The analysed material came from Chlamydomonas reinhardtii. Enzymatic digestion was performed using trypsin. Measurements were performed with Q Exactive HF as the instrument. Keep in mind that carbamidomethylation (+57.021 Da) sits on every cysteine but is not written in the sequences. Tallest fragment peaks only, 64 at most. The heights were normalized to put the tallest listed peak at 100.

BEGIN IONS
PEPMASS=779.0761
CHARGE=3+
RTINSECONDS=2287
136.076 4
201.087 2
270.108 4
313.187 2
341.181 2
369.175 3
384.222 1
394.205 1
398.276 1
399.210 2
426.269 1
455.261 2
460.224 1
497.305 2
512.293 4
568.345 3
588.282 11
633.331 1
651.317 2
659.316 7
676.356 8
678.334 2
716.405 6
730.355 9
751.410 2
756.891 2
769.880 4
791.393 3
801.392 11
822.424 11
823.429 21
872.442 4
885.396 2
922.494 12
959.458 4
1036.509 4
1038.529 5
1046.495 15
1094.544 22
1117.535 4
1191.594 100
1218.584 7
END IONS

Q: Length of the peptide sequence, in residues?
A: 29 residues in total.

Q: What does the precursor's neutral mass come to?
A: The expression (m/z − 1.00728) × 3 evaluates to 2334.206 Da.

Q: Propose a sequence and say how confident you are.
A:
* AAIGLAAPAPAAAATASSAAAAGAGGGNR (99%)

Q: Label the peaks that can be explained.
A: b4 = 313.187, a5 = 398.276, b5 = 426.269, y5 = 460.224, b6 = 497.305, b7 = 568.345, y7 = 588.282, y8 = 659.316, y9 = 730.355, y20-H2O²⁺ = 791.393, y10 = 801.392, y11 = 872.442, y12 = 959.458, y13 = 1046.495, y14 = 1117.535, y15 = 1218.584

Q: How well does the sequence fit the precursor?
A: The error is +1.0 ppm relative to the theoretical m/z of 779.0753.

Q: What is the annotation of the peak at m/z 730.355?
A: Peak m/z 730.355 -> y9: the last 9 residues (AAGAGGGNR), charge 1+.